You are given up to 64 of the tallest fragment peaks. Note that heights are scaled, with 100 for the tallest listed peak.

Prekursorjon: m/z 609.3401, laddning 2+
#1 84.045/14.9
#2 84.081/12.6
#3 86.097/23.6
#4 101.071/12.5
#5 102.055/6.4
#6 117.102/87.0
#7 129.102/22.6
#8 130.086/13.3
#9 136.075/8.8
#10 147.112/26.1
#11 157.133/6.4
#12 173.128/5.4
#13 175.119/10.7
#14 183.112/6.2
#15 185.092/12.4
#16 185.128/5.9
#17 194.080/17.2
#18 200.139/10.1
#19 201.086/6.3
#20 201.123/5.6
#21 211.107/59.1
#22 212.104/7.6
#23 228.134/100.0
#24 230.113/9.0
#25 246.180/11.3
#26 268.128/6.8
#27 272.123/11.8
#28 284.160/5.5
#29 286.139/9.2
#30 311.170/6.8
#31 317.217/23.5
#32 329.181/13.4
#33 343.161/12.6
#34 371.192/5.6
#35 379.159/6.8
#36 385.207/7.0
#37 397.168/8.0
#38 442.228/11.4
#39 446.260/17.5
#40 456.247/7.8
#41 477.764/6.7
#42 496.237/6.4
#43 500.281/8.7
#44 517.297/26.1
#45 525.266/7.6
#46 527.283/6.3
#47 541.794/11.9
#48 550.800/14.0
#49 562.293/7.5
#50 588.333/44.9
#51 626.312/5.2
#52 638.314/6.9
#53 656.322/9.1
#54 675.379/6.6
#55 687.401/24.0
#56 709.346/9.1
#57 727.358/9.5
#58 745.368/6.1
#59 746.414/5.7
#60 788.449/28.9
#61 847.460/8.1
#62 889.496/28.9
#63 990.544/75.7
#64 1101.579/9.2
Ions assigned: y1 at 147.112, y2 at 246.180, y3 at 317.217, y4 at 446.260, y5 at 517.297, y6 at 588.333, y7 at 687.401, y8 at 788.449, y9 at 889.496, y10 at 990.544, b2 at 228.134, b3 at 329.181, y1-H2O at 129.102, y1-NH3 at 130.086, y11-NH3 at 1101.579, y11-H2O²⁺ at 550.800, b2-NH3 at 211.107, b3-H2O at 311.170, a2 at 200.139, int(TV-CO) at 173.128, int(TV-H2O) at 183.112, int(AE) at 201.086, int(TV) at 201.123, int(QT-H2O) at 212.104, int(QT) at 230.113, int(AAE) at 272.123, int(AAEA) at 343.161, int(VAAE) at 371.192, immonium E-H2O at 84.045, immonium K-NH3 at 84.081, immonium Q at 101.071, immonium E at 102.055
Candidates:
- VQTTTVAAEAVK (99%)
Chemical formula: C52H92N14O19 | Share of listed intensity explained: 65% | Cleavages seen: 10 of 11 | Taxon: Phaeodactylum tricornutum | Order taken from the database: V1-Q2

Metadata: Sample: Phaeodactylum tricornutum. Experimental condition: material: cells. Cleavage enzyme: trypsin. Spectrometer: Q Exactive Plus.